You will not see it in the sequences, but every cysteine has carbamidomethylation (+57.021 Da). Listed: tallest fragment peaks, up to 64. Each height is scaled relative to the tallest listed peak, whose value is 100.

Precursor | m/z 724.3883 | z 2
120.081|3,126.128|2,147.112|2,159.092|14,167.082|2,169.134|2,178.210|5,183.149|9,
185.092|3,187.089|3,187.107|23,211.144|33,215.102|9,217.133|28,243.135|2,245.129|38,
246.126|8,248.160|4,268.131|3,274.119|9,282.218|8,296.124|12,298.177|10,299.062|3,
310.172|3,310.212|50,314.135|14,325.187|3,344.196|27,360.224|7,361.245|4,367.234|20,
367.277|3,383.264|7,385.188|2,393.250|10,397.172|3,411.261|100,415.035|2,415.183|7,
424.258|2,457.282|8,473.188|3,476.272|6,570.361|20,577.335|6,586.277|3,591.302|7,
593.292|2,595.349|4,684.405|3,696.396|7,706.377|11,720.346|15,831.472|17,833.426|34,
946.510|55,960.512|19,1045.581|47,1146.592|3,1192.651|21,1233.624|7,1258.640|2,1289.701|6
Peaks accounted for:
* 946.510 = y8
* 1045.581 = y9
* 833.426 = y7
* 344.196 = internal PFV
* 1192.651 = y10
* 720.346 = y6
* 457.282 = internal PFVL
* 591.302 = y5
* 476.272 = y4
* 1289.701 = y11
* 248.160 = y2
* 361.245 = y3
* 120.081 = imm(F)
* 473.188 = internal IEDD
* 147.112 = y1
* 385.188 = b4-18
Call: SAPFVLIEDDLTK
Certainty: almost certain, 99%
Mods: none
Formula: C66H106N14O22
Observed mass: 1446.762 Da

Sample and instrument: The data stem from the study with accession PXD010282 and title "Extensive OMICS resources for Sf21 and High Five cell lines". Species in the dataset: Spodoptera frugiperda and Trichoplusia ni. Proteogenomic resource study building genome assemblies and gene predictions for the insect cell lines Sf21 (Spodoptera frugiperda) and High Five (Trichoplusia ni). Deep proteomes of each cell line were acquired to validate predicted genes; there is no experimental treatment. Conditions of this sample: strain: High Five; material: cells; extract: tryptic peptides, high pH reversed-phase prefractionated; method: MaxQuant Andromeda peak list, HCD FTMS. Enzymatic digestion was performed using trypsin. Fragment m/z values are singly charged equivalents where a charge could be assigned, and as recorded otherwise.